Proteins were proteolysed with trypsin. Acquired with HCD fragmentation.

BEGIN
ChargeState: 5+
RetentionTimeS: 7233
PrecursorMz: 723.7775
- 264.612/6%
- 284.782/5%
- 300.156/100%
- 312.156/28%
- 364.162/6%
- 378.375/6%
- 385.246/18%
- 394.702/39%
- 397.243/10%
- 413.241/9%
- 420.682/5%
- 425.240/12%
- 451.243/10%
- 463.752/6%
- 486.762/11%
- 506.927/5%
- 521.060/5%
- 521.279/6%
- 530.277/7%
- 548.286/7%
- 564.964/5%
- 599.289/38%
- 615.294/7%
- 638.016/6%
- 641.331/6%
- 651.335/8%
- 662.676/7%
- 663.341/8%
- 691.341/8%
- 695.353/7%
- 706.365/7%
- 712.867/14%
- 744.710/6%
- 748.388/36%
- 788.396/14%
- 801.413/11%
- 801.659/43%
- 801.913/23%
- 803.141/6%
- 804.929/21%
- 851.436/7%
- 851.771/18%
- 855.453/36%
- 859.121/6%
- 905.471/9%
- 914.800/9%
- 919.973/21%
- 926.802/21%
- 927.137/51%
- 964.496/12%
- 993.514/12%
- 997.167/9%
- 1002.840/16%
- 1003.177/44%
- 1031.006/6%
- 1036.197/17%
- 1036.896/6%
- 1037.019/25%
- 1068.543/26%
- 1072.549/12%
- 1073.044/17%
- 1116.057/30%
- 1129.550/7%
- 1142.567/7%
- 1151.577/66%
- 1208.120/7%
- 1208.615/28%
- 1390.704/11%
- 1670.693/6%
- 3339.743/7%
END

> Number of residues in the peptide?
Residue count: 33.

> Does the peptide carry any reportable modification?
The answer is no.

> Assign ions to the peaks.
ion	m/z
b_3	300.156
internal PVD	312.156
internal PEH	364.162
a_4	385.246
b_4	413.241
internal LPVD	425.240
internal PEHIA	548.286
y_5	599.289
internal PVDLPE	651.335
y_17³⁺	662.676
y_12²⁺	712.867
y_13²⁺	748.388
y_14²⁺	804.929
y_23³⁺	851.436
y_23³⁺ isotope	851.771
y_15²⁺	855.453
y_16²⁺	919.973
y_25³⁺	926.802
y_25³⁺ isotope	927.137
y_26³⁺	964.496
y_17²⁺	993.514
y_27³⁺	1002.840
y_27³⁺ isotope	1003.177
y_18²⁺	1037.019
y_19²⁺	1072.549
y_19²⁺ isotope	1073.044
y_20²⁺	1116.057
y_21-H2O²⁺	1142.567
y_21²⁺	1151.577
y_22²⁺	1208.120

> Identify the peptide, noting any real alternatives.
VEALPVDLPEHIASASFETLAVVRNIEDHSAER [0.99]

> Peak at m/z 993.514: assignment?
The peak at m/z 993.514 is assigned to y_17²⁺, which represents the last 17 residues (FETLAVVRNIEDHSAER), charge 2+.

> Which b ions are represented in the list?
b3 and b4.

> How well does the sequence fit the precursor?
The error is +3.7 ppm, given a calculated m/z of 723.7748.

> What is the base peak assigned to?
Peak m/z 300.156 -> b_3: the first 3 residues (VEA), charge 1+.